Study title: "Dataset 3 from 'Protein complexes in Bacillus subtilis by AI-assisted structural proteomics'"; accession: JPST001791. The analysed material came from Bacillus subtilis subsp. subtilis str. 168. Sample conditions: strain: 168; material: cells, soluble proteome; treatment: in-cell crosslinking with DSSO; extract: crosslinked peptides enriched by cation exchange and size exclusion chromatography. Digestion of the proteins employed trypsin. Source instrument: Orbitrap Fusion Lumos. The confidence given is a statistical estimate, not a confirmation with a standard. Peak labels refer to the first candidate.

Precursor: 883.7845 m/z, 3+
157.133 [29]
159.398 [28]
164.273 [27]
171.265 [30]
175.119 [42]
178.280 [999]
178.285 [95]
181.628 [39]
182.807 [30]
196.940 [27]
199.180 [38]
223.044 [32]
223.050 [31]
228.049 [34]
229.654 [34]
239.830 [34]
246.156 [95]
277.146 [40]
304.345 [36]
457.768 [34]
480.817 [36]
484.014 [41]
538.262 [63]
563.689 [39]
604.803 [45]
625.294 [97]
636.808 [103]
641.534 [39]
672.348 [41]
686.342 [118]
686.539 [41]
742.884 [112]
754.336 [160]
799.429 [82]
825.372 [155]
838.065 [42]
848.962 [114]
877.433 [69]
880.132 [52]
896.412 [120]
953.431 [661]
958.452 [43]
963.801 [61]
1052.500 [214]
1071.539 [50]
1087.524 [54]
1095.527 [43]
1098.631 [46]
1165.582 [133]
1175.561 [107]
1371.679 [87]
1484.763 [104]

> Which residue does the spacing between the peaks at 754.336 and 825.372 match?
The interval measures 71.036 and matches alanine (A), residue mass 71.037.

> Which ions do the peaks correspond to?
175.119 (y1) | 246.156 (y2) | 538.262 (y4) | 625.294 (y5) | 754.336 (y6) | 825.372 (y7) | 896.412 (y8) | 953.431 (y9) | 1052.500 (y10) | 1165.582 (y11) | 1175.561 (b11) | 636.808 (b12++) | 1371.679 (b13) | 686.342 (b13++) | 1484.763 (b14) | 742.884 (b14++) | 799.429 (b15++) | 848.962 (b16++) | 199.180 (a2)

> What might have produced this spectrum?
LIDGKPASYDDPVILVGAAESYEAR 0.99

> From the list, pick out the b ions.
b11, b12, b13, b14, b15 and b16.

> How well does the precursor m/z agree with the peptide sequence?
Since the calculated m/z is 883.7851, the error works out to -0.6 ppm.

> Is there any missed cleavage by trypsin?
No missed cleavages.

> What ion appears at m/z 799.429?
m/z 799.429 is b15++: the first 15 residues (LIDGKPASYDDPVIL), charge 2+.